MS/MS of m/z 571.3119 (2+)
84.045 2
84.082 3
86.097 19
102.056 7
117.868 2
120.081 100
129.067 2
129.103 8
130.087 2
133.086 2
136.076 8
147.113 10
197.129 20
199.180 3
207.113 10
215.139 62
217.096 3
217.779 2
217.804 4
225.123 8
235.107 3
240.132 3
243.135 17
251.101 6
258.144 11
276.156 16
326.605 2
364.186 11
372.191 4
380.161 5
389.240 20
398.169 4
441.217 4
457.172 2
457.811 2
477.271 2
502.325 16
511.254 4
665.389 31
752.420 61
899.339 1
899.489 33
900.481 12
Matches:
#1 ELFSYLIEK (confidence 0.99)
Modifications: none | Calculated monoisotopic mass: 1140.6067 Da | Explained intensity: 89% | Bond coverage: 7 of 8 | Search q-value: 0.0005
Ion assignments: 120.081: imm F, 215.139: a2, 752.420: y6, 899.489: y7, 665.389: y5, 389.240: y3, 86.097: imm L/I, 243.135: b2, 276.156: y2, 502.325: y4, 258.144: y2-H2O, 364.186: int(SYL), 207.113: int(FS-CO), 147.113: y1, 225.123: b2-H2O, 129.103: y1-H2O, 136.076: imm Y, 102.056: a1, 251.101: int(SY), 380.161: int(FSY-H2O), 511.254: int(LFSY), 372.191: b3-H2O, 398.169: int(FSY), 235.107: int(FS), 217.096: int(FS-H2O), 84.082: imm K-NH3, 477.271: int(SYLI), 130.087: y1-NH3, 84.045: imm E-H2O

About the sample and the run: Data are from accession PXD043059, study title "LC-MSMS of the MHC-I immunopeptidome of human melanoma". The sample comes from Homo sapiens. Conditions of this sample: extract: MHC class I immunoprecipitated peptides. Protease: none. These spectra were measured on orbitrap.